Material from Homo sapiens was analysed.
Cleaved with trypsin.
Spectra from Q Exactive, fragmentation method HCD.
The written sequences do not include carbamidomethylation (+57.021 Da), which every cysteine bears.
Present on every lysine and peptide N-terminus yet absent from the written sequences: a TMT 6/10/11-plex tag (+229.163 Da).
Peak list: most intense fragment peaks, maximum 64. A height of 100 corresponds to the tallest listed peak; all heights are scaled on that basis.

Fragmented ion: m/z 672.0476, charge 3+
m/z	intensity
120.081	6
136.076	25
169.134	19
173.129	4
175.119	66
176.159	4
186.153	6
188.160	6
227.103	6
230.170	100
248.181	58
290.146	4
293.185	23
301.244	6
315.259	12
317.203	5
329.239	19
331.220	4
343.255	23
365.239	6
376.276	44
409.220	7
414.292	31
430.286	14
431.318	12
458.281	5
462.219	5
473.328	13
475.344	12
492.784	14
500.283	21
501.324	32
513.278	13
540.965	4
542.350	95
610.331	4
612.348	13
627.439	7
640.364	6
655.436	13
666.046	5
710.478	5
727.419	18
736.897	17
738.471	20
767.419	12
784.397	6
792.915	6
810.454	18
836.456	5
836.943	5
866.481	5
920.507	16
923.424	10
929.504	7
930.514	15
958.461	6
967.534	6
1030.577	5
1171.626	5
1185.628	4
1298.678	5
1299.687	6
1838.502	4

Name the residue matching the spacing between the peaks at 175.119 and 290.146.
The difference is 115.027, which corresponds to aspartate (D), residue mass 115.027.

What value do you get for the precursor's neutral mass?
A neutral mass of 2013.121 Da follows from (m/z − 1.00728) × 3.

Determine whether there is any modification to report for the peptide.
Nope.

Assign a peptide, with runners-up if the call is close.
LAQPVYETVQRPLDR (99%)

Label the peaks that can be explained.
cleaved tag 230.170 | b3 542.350 | y1 175.119 | b2 414.292 | imm. Y 136.076 | b1 343.255 | y4 500.283 | b5 738.471 | y12^2 736.897 | b14^2 920.507 | y8^2 492.784 | a1 315.259 | y6-NH3 767.419 | y8-NH3 967.534 | b7 1030.577 | parent-H2O^3 666.046 | y7-NH3 866.481 | a5 710.478 | y2 290.146

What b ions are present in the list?
b1, b2, b3, b5, b7 and b14.